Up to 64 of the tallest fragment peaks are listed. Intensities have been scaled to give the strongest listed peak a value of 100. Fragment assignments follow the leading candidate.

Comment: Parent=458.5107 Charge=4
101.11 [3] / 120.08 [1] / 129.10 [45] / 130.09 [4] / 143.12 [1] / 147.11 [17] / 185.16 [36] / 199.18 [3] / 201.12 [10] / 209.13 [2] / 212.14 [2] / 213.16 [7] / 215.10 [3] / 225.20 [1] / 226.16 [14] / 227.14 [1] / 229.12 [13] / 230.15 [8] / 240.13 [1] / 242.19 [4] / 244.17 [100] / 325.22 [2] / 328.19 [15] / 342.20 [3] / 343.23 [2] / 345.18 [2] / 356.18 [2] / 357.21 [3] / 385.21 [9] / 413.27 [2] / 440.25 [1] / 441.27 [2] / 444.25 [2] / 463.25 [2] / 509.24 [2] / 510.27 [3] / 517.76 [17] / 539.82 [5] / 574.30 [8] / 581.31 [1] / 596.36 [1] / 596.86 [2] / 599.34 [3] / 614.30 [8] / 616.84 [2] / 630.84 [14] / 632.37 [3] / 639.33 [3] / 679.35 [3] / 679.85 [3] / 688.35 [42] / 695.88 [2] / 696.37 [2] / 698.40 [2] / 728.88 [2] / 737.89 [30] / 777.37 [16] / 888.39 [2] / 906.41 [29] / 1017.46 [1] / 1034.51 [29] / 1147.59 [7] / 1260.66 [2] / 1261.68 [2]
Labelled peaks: 147.11 = y1, 244.17 = y2, 639.33 = y10++, 695.88 = y11++, 213.16 = b2, 328.19 = b3, 441.27 = b4, 129.10 = y1-H2O, 130.09 = y1-NH3, 226.16 = y2-H2O, 227.14 = y2-NH3, 440.25 = y4-H2O, 185.16 = a2, 413.27 = a4, 342.20 = int. DLI, 101.11 = imm K, 696.37 = y11++ isotope
Rank 1: LVDLIKEYGRWVDPK - strong, 90%
PTMs: none | Molecular formula: C86H135N21O23 | Theoretical neutral mass: 1830.0040 Da | Error: +5.3 ppm | Intensity explained: 45% | Precursor neutral mass: 1830.014 Da | Order not fixed by the main ion series: L1-V2, K6-D13

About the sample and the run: Biological source: Akkermansia muciniphila ATCC BAA-835. Recorded for this sample: strain: MucT (ATCC BAA-835); material: cells; medium: basal medium; treatment: vehicle control; time: 12 h. Digestion was done with trypsin. Instrument and fragmentation method: Orbitrap Exploris 480, HCD.